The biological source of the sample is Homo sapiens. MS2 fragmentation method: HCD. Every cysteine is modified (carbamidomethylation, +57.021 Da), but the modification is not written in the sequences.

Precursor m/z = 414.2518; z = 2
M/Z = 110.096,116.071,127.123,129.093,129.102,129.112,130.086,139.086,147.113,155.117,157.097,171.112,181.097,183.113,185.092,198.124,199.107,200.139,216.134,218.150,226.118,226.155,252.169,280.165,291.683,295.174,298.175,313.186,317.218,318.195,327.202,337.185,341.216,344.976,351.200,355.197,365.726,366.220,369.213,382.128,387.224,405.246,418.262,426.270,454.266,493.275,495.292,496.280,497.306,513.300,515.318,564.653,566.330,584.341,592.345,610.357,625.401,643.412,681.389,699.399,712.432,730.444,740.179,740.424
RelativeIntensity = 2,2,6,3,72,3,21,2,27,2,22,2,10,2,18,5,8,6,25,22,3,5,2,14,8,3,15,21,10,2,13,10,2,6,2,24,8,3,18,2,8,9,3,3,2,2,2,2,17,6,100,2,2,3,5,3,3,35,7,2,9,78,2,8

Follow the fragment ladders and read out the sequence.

At charge 2+, a precursor m/z of 414.2518 gives a neutral mass of 826.489 Da.

y-ion ladder, read starting at the C-terminus, from H2O plus a proton (19.018):
y1 147.113: +128.095 = K
y2 218.150: +71.037 = A
y3 317.218: +99.068 = V
y4 418.262: +101.044 = T
y5 515.318: +97.056 = P
y6 643.412: +128.094 = K
y7 730.444: +87.032 = S
End of the y ladder to MH+: 97.05 = P

Here is the b series, read from the N-terminus and starting from a proton (1.007):
b2 185.092: +184.085 = maybe P + S; order not shown
b3 313.186: +128.094 = K
b ion 610.357: +297.171 = a stretch of undetermined residues
b ion 681.389: +71.032 = A
Last b -> MH+ - H2O (whole peptide): 128.10 = K

matched_peptide = PSKPTVAK; calculated_mass = 826.491 Da.

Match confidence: firm, 99%
Ion assignments:
y1-H2O	129.102
y1-NH3	130.086
y1	147.113
a2	157.097
internal VA	171.112
internal PT-H2O	181.097
b2	185.092
internal SK-H2O	198.124
internal PT	199.107
y2-H2O	200.139
internal SK	216.134
y2	218.150
internal KP	226.155
internal PTV-H2O	280.165
b3-H2O	295.174
internal PTV	298.175
b3	313.186
y3	317.218
internal KPT	327.202
y7 2+	365.726
internal PTVA	369.213
p-H2O 2+	405.246
y4	418.262
internal KPTV	426.270
b5-H2O	493.275
y5-H2O	497.306
y5	515.318
b6-H2O	592.345
b6	610.357
y6-H2O	625.401
y6	643.412
b7	681.389
y7-H2O	712.432
y7	730.444